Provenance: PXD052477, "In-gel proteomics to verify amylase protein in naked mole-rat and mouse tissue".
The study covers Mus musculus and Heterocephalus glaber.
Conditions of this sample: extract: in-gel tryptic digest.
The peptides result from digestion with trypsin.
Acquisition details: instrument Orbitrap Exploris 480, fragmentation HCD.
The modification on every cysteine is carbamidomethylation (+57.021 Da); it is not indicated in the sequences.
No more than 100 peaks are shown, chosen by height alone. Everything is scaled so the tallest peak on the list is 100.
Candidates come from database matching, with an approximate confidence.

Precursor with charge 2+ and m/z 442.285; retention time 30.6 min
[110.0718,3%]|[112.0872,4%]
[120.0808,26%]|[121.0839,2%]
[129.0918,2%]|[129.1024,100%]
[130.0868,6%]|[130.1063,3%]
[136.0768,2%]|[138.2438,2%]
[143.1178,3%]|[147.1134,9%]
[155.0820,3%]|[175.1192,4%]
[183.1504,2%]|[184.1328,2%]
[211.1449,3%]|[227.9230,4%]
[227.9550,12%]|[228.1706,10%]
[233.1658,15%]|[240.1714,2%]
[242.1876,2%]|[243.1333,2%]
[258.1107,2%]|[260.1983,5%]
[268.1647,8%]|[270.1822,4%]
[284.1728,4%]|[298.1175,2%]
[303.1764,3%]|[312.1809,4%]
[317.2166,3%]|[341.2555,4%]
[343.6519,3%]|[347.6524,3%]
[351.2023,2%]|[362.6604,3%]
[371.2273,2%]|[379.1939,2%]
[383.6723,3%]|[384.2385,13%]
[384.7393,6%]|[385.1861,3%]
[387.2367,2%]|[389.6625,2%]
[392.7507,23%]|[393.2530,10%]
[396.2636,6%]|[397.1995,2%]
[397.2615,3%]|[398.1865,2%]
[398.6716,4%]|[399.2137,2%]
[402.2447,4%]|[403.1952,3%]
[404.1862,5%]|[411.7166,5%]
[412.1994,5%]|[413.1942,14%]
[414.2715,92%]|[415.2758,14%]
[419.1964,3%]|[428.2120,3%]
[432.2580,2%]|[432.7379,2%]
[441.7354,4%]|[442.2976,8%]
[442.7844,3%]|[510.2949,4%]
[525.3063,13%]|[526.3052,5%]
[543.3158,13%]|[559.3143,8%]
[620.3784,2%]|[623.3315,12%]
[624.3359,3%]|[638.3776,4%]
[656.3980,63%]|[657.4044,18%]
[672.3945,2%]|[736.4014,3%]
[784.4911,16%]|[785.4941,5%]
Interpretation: VKLEPGLK (confident)
Elemental formula: C41H74N10O11; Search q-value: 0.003; Specificity: one end was not made by the enzyme; Order not fixed by the main ion series: none
Peak annotations: 129.1024 y1-H2O | 414.2715 y4 | 656.3980 y6 | 392.7507 y7^2+ | 657.4044 y6 isotope | 784.4911 y7 | 415.2758 y4 isotope | 384.2385 y7-NH3^2+ | 525.3063 y5-H2O | 543.3158 y5 | 228.1706 b2 | 393.2530 y7^2+ isotope | 147.1134 y1 | 268.1647 int PGL | 384.7393 y7-NH3^2+ isotope | 396.2636 y4-H2O | 130.0868 y1-NH3 | 785.4941 y7 isotope | 260.1983 y2 | 526.3052 y5-H2O isotope | 341.2555 b3 | 317.2166 y3 | 155.0820 int PG | 130.1063 y1-H2O isotope | 211.1449 b2-NH3 | 243.1333 int LE | 242.1876 y2-H2O | 371.2273 int KLE